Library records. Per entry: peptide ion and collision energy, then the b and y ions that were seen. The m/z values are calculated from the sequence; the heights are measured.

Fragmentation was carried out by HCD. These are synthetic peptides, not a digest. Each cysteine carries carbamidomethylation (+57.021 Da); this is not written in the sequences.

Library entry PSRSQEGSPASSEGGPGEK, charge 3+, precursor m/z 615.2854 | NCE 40
147.113 20 <y1>;
185.092 19 <b2>;
278.646 10 <b5^2+>;
343.167 11 <b6^2+>;
371.678 20 <b7^2+>;
415.194 37 <b8^2+>;
430.230 49 <y4>;
463.720 13 <b9^2+>;
487.251 21 <y5>;
499.239 23 <b10^2+>;
544.273 68 <y6>;
673.315 26 <y7>;
685.326 25 <b6>;
742.348 30 <b7>;
760.347 45 <y8>;
829.380 100 <b8>;
830.382 32 <y17^2+>;
847.379 92 <y9>;
918.416 72 <y10>;
997.470 14 <b10>;
1015.469 30 <y11>

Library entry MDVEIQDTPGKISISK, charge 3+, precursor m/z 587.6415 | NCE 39
147.113 43 <y1>;
234.145 51 <y2>;
247.075 100 <b2>;
346.143 19 <b3>;
347.229 6 <y3>;
415.261 22 <y8^2+>;
434.261 35 <y4>;
465.785 3 <y9^2+>;
475.186 13 <b4>;
547.345 21 <y5>;
587.327 32 <y11^2+>;
643.869 4 <y12^2+>;
675.440 5 <y6>;
708.391 2 <y13^2+>;
732.461 16 <y7>;
815.438 2 <y15^2+>;
829.514 62 <y8>;
930.562 15 <y9>;
1045.589 20 <y10>;
1173.647 8 <y11>;
1286.731 2 <y12>

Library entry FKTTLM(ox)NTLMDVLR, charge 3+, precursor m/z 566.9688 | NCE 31
175.119 13 <y1>;
276.171 14 <b2>;
288.203 7 <y2>;
317.173 2 <y5^2+>;
369.696 4 <b6^2+>;
373.715 2 <y6^2+>;
377.218 3 <b3>;
387.271 21 <y3>;
477.242 8 <b8^2+>;
478.266 2 <b4>;
502.298 41 <y4>;
591.350 8 <b5>;
633.339 100 <y5>;
738.385 6 <b6>;
746.423 48 <y6>;
776.415 3 <y13^2+>;
847.471 7 <y7>;
852.428 5 <b7>;
953.476 7 <b8>;
961.514 10 <y8>;
1066.560 2 <b9>

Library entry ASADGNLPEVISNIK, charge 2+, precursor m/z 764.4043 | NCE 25
147.113 2 <y1>;
159.076 3 <b2>;
230.114 1 <b3>;
260.197 1 <y2>;
345.140 5 <b4>;
374.240 2 <y3>;
402.162 1 <b5>;
450.263 2 <y8^2+>;
461.272 13 <y4>;
506.806 1 <y9^2+>;
516.205 5 <b6>;
574.356 7 <y5>;
629.289 17 <b7>;
649.851 1 <y12^2+>;
673.424 4 <y6>;
685.370 3 <y13^2+>;
726.342 1 <b8>;
728.886 1 <y14^2+>;
802.467 2 <y7>;
855.384 1 <b9>;
899.520 100 <y8>;
954.453 2 <b10>;
1012.604 14 <y9>;
1067.537 2 <b11>;
1126.647 5 <y10>;
1154.569 1 <b12>;
1183.668 8 <y11>;
1268.612 1 <b13>;
1298.695 5 <y12>;
1369.732 1 <y13>;
1381.696 1 <b14>

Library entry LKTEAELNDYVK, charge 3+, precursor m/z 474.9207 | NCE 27
147.113 18 <y1>;
236.642 1 <b4^2+>;
242.186 8 <b2>;
246.181 13 <y2>;
262.639 1 <y4^2+>;
272.160 6 <b5^2+>;
319.661 3 <y5^2+>;
336.682 10 <b6^2+>;
343.234 1 <b3>;
376.203 8 <y6^2+>;
393.224 2 <b7^2+>;
409.245 15 <y3>;
472.277 6 <b4>;
507.759 1 <b9^2+>;
524.271 30 <y4>;
543.314 14 <b5>;
591.288 1 <y10^2+>;
638.314 100 <y5>;
655.335 16 <y11^2+>;
672.356 53 <b6>;
751.398 43 <y6>;
785.440 6 <b7>;
880.441 7 <y7>;
951.478 4 <y8>;
1014.510 2 <b9>;
1080.521 1 <y9>;
1177.573 1 <b10>;
1181.568 1 <y10>

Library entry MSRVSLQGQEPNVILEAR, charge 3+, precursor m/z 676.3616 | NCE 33
175.119 17 <y1>;
246.156 16 <y2>;
301.187 7 <y5^2+>;
375.199 10 <y3>;
401.716 7 <b7^2+>;
430.226 8 <b8^2+>;
456.269 19 <y8^2+>;
474.249 5 <b4>;
488.283 37 <y4>;
494.256 4 <b9^2+>;
558.777 5 <b10^2+>;
561.281 8 <b5>;
601.367 38 <y5>;
674.365 29 <b6>;
700.435 15 <y6>;
802.424 31 <b7>;
814.478 18 <y7>;
859.445 17 <b8>;
911.531 100 <y8>;
987.504 18 <b9>;
1040.573 14 <y9>;
1116.547 31 <b10>;
1168.632 2 <y10>;
1225.654 6 <y11>;
1327.642 3 <b12>

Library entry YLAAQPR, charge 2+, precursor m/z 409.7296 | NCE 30
175.119 7 <y1>;
272.172 6 <y2>;
277.155 11 <b2>;
348.192 2 <b3>;
400.230 4 <y3>;
471.267 15 <y4>;
542.305 100 <y5>;
655.389 20 <y6>

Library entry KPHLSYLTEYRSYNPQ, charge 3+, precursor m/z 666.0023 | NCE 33
147.076 29 <y1>;
226.155 14 <b2>;
244.129 100 <y2>;
282.169 1 <b5^2+>;
358.172 2 <y3>;
363.214 4 <b3>;
363.700 2 <b6^2+>;
420.242 3 <b7^2+>;
470.766 1 <b8^2+>;
476.298 5 <b4>;
535.287 1 <b9^2+>;
563.330 2 <b5>;
616.819 1 <b10^2+>;
694.870 2 <b11^2+>;
726.393 6 <b6>;
738.386 3 <b12^2+>;
764.369 15 <y6>;
817.396 1 <y13^2+>;
819.917 9 <b13^2+>;
839.477 3 <b7>;
876.939 32 <b14^2+>;
925.465 1 <b15^2+>;
927.432 2 <y7>;
940.525 1 <b8>;
1056.474 1 <y8>;
1069.568 1 <b9>;
1157.522 1 <y9>

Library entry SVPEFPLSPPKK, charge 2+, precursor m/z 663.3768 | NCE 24
147.113 1 <y1>;
187.108 4 <b2>;
284.160 1 <b3>;
372.261 1 <y3>;
383.745 1 <y7^2+>;
413.203 1 <b4>;
457.279 1 <y8^2+>;
469.313 3 <y4>;
556.345 1 <y5>;
560.271 1 <b5>;
570.327 100 <y10^2+>;
619.861 1 <y11^2+>;
669.429 1 <y6>;
766.482 8 <y7>;
857.440 1 <b8>;
913.551 5 <y8>;
1042.593 1 <y9>;
1139.646 11 <y10>;
1179.641 1 <b11>